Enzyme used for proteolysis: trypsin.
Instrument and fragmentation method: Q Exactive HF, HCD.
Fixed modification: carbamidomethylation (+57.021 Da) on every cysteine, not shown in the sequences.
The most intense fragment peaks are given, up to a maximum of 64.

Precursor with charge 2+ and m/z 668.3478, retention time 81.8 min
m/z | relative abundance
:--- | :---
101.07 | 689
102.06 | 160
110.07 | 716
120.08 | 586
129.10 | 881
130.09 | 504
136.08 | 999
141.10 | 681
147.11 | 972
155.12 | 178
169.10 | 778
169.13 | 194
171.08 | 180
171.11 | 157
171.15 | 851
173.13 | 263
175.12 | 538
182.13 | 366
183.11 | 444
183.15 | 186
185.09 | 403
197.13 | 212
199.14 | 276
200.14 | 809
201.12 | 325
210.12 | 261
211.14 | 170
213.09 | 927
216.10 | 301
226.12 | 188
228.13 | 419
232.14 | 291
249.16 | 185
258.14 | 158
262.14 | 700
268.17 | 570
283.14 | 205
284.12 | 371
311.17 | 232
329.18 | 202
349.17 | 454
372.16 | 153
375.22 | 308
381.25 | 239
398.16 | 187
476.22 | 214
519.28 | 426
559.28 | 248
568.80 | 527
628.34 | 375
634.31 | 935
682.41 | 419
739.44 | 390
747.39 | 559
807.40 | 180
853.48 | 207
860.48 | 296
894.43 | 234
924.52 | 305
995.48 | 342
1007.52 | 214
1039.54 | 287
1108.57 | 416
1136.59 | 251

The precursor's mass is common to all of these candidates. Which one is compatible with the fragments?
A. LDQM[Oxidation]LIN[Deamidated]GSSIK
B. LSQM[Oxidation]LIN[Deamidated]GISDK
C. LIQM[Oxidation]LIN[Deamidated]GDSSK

Answer B: LSQM[Oxidation]LIN[Deamidated]GISDK. The b and y ion matches total 1 for A, 11 for B and 1 for C.

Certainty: 99%
Annotated peaks:
mz,ion
101.07,imm(Q)
129.10,y1-H2O
130.09,y1-NH3
147.11,y1
173.13,a2
183.11,b2-H2O
201.12,b2
258.14,int GIS
262.14,y2
311.17,b3-H2O
329.18,b3
349.17,y3
476.22,b4
519.28,y5
559.28,y10-H2O²⁺
634.31,y6
747.39,y7
860.48,y8
1007.52,y9